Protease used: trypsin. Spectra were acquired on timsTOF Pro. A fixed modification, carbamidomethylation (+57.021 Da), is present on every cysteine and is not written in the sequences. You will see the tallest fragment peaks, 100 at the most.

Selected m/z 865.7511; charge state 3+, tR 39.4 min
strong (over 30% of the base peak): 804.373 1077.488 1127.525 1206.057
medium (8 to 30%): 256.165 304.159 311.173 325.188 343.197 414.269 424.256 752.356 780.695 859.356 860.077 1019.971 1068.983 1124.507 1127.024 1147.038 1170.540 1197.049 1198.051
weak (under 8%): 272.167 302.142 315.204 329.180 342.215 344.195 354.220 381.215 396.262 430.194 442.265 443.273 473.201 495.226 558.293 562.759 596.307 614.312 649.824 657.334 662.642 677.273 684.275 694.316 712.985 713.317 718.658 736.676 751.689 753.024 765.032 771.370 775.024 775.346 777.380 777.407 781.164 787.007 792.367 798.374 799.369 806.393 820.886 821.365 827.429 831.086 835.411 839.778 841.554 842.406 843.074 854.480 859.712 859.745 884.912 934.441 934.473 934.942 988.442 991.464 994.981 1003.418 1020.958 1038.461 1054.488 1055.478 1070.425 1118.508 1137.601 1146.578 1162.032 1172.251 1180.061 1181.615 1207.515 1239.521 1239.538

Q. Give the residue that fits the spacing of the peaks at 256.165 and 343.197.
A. Delta = 87.032; match: serine (S) (residue mass 87.032).

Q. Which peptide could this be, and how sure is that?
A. AIASVN[Deamidated]GNVETLSVDHKPNNDDER (prob. 99%)

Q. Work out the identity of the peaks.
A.
- 1077.488: y19++
- 1206.057: y22++
- 804.373: y22+++
- 1127.525: y20++ M+1
- 1170.540: y21++
- 859.356: y7
- 424.256: b5-H2O
- 343.197: b4
- 256.165: b3
- 1127.024: y20++
- 325.188: b4-H2O
- 1124.507: y9
- 860.077: precursor-NH3+++
- 780.695: y21+++
- 1068.983: y19-NH3++
- 1019.971: y18++
- 304.159: y2
- 414.269: a5
- 1197.049: y22-H2O++
- 442.265: b5
- 884.912: y15++
- 991.464: y17++
- 859.745: precursor-H2O+++
- 713.317: y12++
- 1118.508: y20-NH3++
- 562.759: y9++
- 934.942: y16++ M+1
- 827.429: b9
- 596.307: b7-H2O
- 934.441: y16++
- 1239.538: y10
- 1162.032: y21-NH3++
- 614.312: b7
- 315.204: a4